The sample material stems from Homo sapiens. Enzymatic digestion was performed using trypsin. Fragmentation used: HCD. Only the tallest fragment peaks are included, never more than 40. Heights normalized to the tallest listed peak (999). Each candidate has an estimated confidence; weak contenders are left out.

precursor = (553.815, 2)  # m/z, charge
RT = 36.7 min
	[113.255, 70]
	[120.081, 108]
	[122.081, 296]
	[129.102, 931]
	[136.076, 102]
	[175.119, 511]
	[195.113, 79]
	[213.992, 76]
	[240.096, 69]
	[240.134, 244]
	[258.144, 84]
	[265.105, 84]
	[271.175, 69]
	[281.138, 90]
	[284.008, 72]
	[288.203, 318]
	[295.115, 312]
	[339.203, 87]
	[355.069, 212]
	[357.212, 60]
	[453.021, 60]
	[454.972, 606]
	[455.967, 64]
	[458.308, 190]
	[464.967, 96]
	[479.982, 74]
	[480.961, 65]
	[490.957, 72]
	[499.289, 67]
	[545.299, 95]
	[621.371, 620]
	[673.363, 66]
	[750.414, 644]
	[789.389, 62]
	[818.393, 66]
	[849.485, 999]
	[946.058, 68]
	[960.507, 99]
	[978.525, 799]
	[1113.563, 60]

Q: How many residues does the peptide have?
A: Peptide length = 9 residues.

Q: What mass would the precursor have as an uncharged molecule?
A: 1105.615 Da; that is (m/z − 1.00728) times 2.

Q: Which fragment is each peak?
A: 136.076 = immonium Y, 175.119 = y(1), 240.134 = b(2)-H2O, 258.144 = b(2), 271.175 = y(2)-NH3, 288.203 = y(2), 339.203 = b(3)-H2O, 357.212 = b(3), 458.308 = y(4), 545.299 = precursor-NH3++, 621.371 = y(5), 750.414 = y(6), 849.485 = y(7), 960.507 = y(8)-H2O, 978.525 = y(8)

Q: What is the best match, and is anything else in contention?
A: KQ[Deamidated]VEYAVLR (99%)

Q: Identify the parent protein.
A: Radial spoke head 10 homolog B2 (RSPH10B2, B2RC85), residues 407 to 415; it is shared, with other genes numbering 1.

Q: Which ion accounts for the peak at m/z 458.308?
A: For m/z 458.308, the assignment is y(4): the last 4 residues (AVLR), charge 1+.